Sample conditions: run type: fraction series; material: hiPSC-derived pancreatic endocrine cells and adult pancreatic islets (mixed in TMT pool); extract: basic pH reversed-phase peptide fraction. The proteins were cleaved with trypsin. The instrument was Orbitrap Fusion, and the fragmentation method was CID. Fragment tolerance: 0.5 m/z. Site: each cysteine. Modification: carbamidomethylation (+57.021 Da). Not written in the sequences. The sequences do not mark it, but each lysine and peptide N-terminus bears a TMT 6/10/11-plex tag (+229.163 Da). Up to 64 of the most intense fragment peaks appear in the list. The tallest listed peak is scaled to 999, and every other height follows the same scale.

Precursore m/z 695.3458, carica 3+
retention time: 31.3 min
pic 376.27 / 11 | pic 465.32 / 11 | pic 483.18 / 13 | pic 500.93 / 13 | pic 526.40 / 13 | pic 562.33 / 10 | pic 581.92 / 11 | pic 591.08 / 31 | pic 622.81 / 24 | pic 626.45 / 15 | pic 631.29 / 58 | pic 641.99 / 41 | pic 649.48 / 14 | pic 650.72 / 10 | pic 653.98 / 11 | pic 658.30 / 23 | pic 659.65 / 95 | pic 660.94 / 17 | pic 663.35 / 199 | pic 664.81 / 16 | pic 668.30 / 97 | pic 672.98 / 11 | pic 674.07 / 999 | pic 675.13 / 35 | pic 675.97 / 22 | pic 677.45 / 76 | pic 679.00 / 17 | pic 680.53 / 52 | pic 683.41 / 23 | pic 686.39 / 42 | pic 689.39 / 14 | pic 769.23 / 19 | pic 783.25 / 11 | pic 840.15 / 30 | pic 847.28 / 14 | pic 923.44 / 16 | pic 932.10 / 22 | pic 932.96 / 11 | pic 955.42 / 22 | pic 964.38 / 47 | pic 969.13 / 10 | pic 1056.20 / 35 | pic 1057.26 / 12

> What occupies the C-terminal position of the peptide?
Arginine (R)

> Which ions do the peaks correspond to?
622.81 [b9++]; 658.30 [b10++]; 663.35 [b4-H2O+]; 840.15 [y7+]; 955.42 [b15++]; 1056.20 [y9+]; 1057.26 [y9+ M+1]

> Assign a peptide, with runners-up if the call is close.
* RPPTM[+15.9949]TVSEASYQSER: 99%